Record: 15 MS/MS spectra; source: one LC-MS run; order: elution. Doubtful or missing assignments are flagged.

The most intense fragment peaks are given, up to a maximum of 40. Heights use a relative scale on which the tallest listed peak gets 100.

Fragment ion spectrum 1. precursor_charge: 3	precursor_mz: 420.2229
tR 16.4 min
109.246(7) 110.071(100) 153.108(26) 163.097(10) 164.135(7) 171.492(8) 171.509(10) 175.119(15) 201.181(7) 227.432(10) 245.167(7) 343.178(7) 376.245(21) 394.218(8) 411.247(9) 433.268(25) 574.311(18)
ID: (+304.21)-AGHDYHVR (0.85)
Formula: C48[13C]7H83N18[15N]O15
Fragment assignments:
109.246(7)(?) 110.071(100)(immonium H) 153.108(26)(?) 163.097(10)(?) 164.135(7)(?) 171.492(8)(?) 171.509(10)(?) 175.119(15)(y_1) 201.181(7)(?) 227.432(10)(?) 245.167(7)(?) 343.178(7)(b_4^2+) 376.245(21)(b_1) 394.218(8)(y_3-NH3) 411.247(9)(y_3) 433.268(25)(b_2) 574.311(18)(y_4)

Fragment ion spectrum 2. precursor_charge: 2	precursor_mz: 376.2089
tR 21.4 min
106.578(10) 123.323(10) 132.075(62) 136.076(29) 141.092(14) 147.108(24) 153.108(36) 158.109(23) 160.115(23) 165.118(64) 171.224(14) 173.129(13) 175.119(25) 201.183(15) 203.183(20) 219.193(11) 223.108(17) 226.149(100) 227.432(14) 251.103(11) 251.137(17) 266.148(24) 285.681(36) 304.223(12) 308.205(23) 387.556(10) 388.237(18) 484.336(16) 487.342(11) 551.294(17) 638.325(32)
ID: no peptide assigned

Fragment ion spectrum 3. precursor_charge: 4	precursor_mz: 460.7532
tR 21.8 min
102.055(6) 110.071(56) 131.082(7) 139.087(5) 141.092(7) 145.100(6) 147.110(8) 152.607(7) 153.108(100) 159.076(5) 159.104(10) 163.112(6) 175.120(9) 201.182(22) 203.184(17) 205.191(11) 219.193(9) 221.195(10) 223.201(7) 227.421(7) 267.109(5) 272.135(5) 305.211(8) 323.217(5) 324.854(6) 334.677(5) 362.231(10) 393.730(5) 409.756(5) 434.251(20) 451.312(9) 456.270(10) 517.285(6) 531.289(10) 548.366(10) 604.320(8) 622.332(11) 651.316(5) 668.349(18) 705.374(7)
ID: unknown

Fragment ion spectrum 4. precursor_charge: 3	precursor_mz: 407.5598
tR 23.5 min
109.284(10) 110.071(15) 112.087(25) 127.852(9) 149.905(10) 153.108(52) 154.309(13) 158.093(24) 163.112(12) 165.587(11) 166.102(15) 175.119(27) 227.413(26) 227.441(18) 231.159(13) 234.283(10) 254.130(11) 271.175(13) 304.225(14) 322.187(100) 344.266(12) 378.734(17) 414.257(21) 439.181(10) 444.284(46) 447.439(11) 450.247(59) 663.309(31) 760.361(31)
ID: (+304.21)-RPPEDFR (0.70)
Fragment assignments:
109.284(10)(?) 110.071(15)(?) 112.087(25)(immonium R-NH3) 127.852(9)(?) 149.905(10)(?) 153.108(52)(?) 154.309(13)(?) 158.093(24)(y_1-NH3) 163.112(12)(?) 165.587(11)(?) 166.102(15)(?) 175.119(27)(y_1) 227.413(26)(?) 227.441(18)(?) 231.159(13)(b_1^2+) 234.283(10)(?) 254.130(11)(?) 271.175(13)(b_2-NH3^2+) 304.225(14)(?) 322.187(100)(y_2) 344.266(12)(?) 378.734(17)(?) 414.257(21)(?) 439.181(10)(internal PPED) 444.284(46)(?) 447.439(11)(?) 450.247(59)(b_5^2+) 663.309(31)(y_5) 760.361(31)(y_6)

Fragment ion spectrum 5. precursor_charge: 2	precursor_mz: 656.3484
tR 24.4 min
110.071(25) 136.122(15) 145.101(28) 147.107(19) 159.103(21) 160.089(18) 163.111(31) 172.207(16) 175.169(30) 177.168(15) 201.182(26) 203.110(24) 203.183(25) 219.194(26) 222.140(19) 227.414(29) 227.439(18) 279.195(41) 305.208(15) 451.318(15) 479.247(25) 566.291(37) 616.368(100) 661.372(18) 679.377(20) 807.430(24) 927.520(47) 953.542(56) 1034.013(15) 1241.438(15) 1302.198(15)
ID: none found

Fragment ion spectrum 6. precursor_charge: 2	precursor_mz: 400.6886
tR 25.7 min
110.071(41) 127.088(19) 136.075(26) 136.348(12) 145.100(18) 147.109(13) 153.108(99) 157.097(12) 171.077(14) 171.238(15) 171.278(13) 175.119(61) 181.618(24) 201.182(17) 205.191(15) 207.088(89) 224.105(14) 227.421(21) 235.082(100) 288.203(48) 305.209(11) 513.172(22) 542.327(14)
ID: unknown

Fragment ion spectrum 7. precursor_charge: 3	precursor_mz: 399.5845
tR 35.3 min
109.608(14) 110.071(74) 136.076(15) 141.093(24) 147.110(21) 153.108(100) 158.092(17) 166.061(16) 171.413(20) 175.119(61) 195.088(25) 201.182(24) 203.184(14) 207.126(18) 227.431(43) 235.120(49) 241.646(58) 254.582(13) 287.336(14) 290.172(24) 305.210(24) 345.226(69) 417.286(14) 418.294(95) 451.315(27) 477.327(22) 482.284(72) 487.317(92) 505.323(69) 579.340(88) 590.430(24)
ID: (+304.21)-LSLPHGIR (0.95)
Formula: C47[13C]7H93N16[15N]O13
Fragment assignments:
109.608(14)(?) 110.071(74)(immonium H) 136.076(15)(?) 141.093(24)(?) 147.110(21)(?) 153.108(100)(?) 158.092(17)(y_1-NH3) 166.061(16)(?) 171.413(20)(?) 175.119(61)(y_1) 195.088(25)(internal HG) 201.182(24)(?) 203.184(14)(?) 207.126(18)(internal PH-CO) 227.431(43)(?) 235.120(49)(internal PH) 241.646(58)(y_4^2+) 254.582(13)(?) 287.336(14)(?) 290.172(24)(y_5^2+) 305.210(24)(?) 345.226(69)(y_3) 417.286(14)(?) 418.294(95)(b_1) 451.315(27)(?) 477.327(22)(a_2) 482.284(72)(y_4) 487.317(92)(b_2-H2O) 505.323(69)(b_2) 579.340(88)(y_5) 590.430(24)(?)

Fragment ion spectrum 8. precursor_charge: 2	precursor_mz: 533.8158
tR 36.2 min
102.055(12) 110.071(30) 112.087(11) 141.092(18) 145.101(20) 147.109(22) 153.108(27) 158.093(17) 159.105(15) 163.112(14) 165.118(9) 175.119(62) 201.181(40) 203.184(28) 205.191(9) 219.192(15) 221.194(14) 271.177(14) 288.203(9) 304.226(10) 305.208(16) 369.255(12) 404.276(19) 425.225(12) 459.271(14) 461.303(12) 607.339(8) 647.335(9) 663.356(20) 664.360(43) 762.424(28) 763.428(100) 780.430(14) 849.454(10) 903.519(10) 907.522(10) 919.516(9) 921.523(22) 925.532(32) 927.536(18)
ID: (+304.21)-VGFGNLR (0.85)
Formula: C41[13C]7H79N14[15N]O12
Fragment assignments:
102.055(12)(?) 110.071(30)(?) 112.087(11)(immonium R-NH3) 141.092(18)(?) 145.101(20)(?) 147.109(22)(?) 153.108(27)(?) 158.093(17)(y_1-NH3) 159.105(15)(?) 163.112(14)(?) 165.118(9)(?) 175.119(62)(y_1) 201.181(40)(?) 203.184(28)(?) 205.191(9)(?) 219.192(15)(?) 221.194(14)(?) 271.177(14)(y_2-NH3) 288.203(9)(y_2) 304.226(10)(?) 305.208(16)(?) 369.255(12)(?) 404.276(19)(b_1) 425.225(12)(?) 459.271(14)(y_4) 461.303(12)(b_2) 607.339(8)(?) 647.335(9)(?) 663.356(20)(y_6) 664.360(43)(?) 762.424(28)(?) 763.428(100)(?) 780.430(14)(?) 849.454(10)(?) 903.519(10)(?) 907.522(10)(?) 919.516(9)(?) 921.523(22)(?) 925.532(32)(?) 927.536(18)(?)

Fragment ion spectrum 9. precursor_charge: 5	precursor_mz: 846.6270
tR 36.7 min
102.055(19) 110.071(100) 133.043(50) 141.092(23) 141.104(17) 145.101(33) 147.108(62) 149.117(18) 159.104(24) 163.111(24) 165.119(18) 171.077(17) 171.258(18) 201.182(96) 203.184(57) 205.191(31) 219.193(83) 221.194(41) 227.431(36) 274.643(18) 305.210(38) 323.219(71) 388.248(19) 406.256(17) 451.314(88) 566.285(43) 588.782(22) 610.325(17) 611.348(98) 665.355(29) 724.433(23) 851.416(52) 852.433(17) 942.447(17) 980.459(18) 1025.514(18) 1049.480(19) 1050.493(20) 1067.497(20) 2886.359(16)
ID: unassigned

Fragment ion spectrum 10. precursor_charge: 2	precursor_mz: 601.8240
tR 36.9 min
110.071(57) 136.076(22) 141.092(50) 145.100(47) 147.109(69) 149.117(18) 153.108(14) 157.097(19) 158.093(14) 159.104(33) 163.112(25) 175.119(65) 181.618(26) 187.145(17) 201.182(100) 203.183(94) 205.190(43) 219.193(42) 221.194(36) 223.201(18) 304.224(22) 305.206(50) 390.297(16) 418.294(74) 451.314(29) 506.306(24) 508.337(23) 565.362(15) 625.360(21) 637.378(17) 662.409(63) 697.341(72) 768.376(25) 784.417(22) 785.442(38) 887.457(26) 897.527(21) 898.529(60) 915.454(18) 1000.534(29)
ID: unassigned

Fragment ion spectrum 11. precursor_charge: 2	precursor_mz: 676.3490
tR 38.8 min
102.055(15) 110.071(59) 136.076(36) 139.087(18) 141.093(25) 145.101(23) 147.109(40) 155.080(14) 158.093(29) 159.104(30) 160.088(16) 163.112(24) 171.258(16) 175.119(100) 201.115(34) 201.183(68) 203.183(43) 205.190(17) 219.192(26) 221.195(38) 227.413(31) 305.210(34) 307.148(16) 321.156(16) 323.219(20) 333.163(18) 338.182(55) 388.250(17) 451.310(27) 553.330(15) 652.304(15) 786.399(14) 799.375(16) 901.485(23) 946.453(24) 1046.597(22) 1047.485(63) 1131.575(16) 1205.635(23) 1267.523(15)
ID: (+304.21)-TFFNAEYR (0.85)
Formula: C56[13C]7H90N15[15N]O17
Fragment assignments:
102.055(15)(immonium E) 110.071(59)(?) 136.076(36)(immonium Y) 139.087(18)(?) 141.093(25)(?) 145.101(23)(?) 147.109(40)(?) 155.080(14)(?) 158.093(29)(y_1-NH3) 159.104(30)(?) 160.088(16)(?) 163.112(24)(?) 171.258(16)(?) 175.119(100)(y_1) 201.115(34)(?) 201.183(68)(?) 203.183(43)(?) 205.190(17)(?) 219.192(26)(?) 221.195(38)(?) 227.413(31)(?) 305.210(34)(?) 307.148(16)(?) 321.156(16)(y_2-NH3) 323.219(20)(?) 333.163(18)(?) 338.182(55)(y_2) 388.250(17)(?) 451.310(27)(?) 553.330(15)(b_2) 652.304(15)(y_5) 786.399(14)(?) 799.375(16)(y_6) 901.485(23)(?) 946.453(24)(y_7) 1046.597(22)(?) 1047.485(63)(?) 1131.575(16)(?) 1205.635(23)(?) 1267.523(15)(?)

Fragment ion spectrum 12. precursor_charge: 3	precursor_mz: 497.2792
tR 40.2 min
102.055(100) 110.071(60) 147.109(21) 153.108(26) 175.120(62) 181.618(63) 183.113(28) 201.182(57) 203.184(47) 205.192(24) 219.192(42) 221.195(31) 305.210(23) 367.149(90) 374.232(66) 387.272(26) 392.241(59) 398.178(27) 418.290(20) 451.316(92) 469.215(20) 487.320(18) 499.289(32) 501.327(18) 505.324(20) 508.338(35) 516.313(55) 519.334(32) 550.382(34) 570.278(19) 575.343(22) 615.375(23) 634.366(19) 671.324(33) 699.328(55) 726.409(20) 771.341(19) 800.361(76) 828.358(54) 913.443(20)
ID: no peptide assigned

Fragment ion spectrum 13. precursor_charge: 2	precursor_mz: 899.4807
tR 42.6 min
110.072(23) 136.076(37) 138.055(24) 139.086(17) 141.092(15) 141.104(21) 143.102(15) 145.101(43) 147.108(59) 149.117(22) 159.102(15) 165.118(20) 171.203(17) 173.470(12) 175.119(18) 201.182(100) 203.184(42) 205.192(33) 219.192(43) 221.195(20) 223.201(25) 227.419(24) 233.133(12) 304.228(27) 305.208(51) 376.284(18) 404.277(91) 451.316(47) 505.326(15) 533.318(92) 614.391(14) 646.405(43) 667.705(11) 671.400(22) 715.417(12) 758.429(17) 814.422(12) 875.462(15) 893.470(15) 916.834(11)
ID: (+304.21)-VELC(+57.02)SFSGYK(+304.21) (0.95)
Formula: C67[13C]14H128N18[15N]2O23S
Fragment assignments:
110.072(23)(?) 136.076(37)(immonium Y) 138.055(24)(?) 139.086(17)(?) 141.092(15)(?) 141.104(21)(?) 143.102(15)(?) 145.101(43)(?) 147.108(59)(?) 149.117(22)(?) 159.102(15)(?) 165.118(20)(?) 171.203(17)(?) 173.470(12)(?) 175.119(18)(?) 201.182(100)(?) 203.184(42)(?) 205.192(33)(?) 219.192(43)(?) 221.195(20)(?) 223.201(25)(?) 227.419(24)(?) 233.133(12)(?) 304.228(27)(?) 305.208(51)(?) 376.284(18)(a_1) 404.277(91)(b_1) 451.316(47)(y_1) 505.326(15)(a_2) 533.318(92)(b_2) 614.391(14)(y_2) 646.405(43)(b_3) 667.705(11)(?) 671.400(22)(y_3) 715.417(12)(?) 758.429(17)(y_4) 814.422(12)(?) 875.462(15)(b_5-H2O) 893.470(15)(b_5) 916.834(11)(?)

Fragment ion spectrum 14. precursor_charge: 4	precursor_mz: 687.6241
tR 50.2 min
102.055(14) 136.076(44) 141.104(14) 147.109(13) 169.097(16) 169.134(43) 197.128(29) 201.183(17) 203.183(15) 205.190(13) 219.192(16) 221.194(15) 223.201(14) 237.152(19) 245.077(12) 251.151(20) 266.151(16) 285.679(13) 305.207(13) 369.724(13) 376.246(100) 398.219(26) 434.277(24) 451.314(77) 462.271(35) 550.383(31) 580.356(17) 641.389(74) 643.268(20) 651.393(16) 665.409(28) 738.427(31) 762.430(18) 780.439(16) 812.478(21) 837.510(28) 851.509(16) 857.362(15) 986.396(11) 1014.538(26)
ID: (+304.21)-APPAPVPASGGSGEVDELFDVK(+304.21) (0.90)
Formula: C109[13C]14H195N29[15N]2O39
Fragment assignments:
102.055(14)(immonium E) 136.076(44)(?) 141.104(14)(?) 147.109(13)(?) 169.097(16)(?) 169.134(43)(?) 197.128(29)(?) 201.183(17)(?) 203.183(15)(?) 205.190(13)(?) 219.192(16)(?) 221.194(15)(?) 223.201(14)(?) 237.152(19)(?) 245.077(12)(?) 251.151(20)(?) 266.151(16)(?) 285.679(13)(?) 305.207(13)(?) 369.724(13)(?) 376.246(100)(b_1) 398.219(26)(?) 434.277(24)(?) 451.314(77)(y_1) 462.271(35)(internal PPAPV) 550.383(31)(y_2) 580.356(17)(?) 641.389(74)(b_4) 643.268(20)(?) 651.393(16)(?) 665.409(28)(y_3) 738.427(31)(?) 762.430(18)(?) 780.439(16)(?) 812.478(21)(y_4) 837.510(28)(b_6) 851.509(16)(?) 857.362(15)(?) 986.396(11)(?) 1014.538(26)(?)

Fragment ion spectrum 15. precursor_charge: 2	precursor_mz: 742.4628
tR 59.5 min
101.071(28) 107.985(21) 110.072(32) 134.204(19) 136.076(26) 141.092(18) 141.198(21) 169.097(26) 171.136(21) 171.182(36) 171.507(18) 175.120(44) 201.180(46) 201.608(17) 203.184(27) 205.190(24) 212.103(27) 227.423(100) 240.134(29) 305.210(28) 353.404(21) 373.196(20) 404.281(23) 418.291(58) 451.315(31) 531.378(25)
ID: no confident match

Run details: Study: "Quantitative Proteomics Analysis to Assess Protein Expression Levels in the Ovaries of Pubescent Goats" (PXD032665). Species: Capra hircus. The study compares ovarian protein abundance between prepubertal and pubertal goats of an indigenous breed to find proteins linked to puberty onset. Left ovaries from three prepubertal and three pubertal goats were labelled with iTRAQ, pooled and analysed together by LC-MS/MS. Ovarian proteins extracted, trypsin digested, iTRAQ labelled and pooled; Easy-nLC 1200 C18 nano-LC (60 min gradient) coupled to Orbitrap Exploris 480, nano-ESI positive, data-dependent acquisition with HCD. Sample conditions: strain: Anhui white goat; material: ovary; itraq mix: prepubertal and pubertal ovaries. Protein digestion was performed with trypsin.